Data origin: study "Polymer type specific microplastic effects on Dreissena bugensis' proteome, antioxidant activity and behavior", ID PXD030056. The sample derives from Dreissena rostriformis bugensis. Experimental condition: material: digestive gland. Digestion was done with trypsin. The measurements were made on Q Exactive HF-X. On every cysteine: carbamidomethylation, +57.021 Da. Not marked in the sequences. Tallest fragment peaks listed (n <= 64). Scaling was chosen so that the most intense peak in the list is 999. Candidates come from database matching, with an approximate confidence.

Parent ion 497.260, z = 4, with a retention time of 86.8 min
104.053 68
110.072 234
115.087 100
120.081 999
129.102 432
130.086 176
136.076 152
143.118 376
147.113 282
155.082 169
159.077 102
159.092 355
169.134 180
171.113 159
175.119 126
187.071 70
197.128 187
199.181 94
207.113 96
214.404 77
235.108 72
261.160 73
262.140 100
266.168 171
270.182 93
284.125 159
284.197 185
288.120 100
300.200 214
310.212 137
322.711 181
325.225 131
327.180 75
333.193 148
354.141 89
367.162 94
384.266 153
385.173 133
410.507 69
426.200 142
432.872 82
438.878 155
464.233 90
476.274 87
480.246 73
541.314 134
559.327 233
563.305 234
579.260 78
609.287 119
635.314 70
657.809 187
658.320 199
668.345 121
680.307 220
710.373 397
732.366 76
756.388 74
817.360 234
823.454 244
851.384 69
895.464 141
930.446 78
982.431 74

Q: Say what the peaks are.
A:
mz,ion
147.113,y1 +K
333.193,y2 +W
464.233,y3 +M
579.260,y4 +D
680.307,y5 +T
817.360,y6 +H
930.446,y7 +I
609.287,y10²⁺ +GET
657.809,y11²⁺ +P
438.878,y11³⁺
235.108,b2 +FS
559.327,b5 +KPV
129.102,y1-H2O
130.086,y1-NH3
541.314,b5-H2O
207.113,a2
284.125,int PGE
288.120,int GET
310.212,int PVL
325.225,int KPV
354.141,int HTD
385.173,int PGET
635.314,int PGETIH
104.053,M immonium
110.072,H immonium
120.081,F immonium
159.092,W immonium

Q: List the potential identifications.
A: FSKPVLPGETIHTDMWK (confidence 99%)

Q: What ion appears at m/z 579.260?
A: The ion observed at m/z 579.260 is y4. It represents the last 4 residues (DMWK), charge 1+.

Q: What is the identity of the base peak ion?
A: At m/z 120.081 the ion is F immonium, which denotes the immonium ion of phenylalanine.